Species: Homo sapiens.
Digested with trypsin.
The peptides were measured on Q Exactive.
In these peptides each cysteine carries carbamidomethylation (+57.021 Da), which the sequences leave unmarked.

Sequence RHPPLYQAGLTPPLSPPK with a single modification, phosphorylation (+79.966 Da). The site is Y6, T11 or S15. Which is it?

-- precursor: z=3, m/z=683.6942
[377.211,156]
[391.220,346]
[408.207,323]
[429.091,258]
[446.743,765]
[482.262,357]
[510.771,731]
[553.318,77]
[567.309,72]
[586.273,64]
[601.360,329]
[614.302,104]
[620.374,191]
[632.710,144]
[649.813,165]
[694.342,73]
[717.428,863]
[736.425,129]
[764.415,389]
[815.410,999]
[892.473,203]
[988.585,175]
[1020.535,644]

When tested against y7^2+ at 408.207 and y7 at 815.410, the placement at S15 holds and the placement at T11 does not. Evidence: b7^2+ at 446.743, b9^2+ at 510.771 and y7 at 815.410. Fits S15. Does not fit Y6. Modification site S15, peptide RHPPLYQAGLTPPLS(ph)PPK.

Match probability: 99%
Assigned peaks: 815.410 [y7], 717.428 [y7-H3PO4], 446.743 [b7^2+], 510.771 [b9^2+], 1020.535 [b9], 764.415 [b6], 482.262 [b8^2+], 391.220 [b3], 601.360 [b5], 408.207 [y7^2+], 892.473 [b7], 620.374 [y6-H3PO4], 988.585 [y10-H3PO4], 736.425 [a6], 567.309 [b10^2+]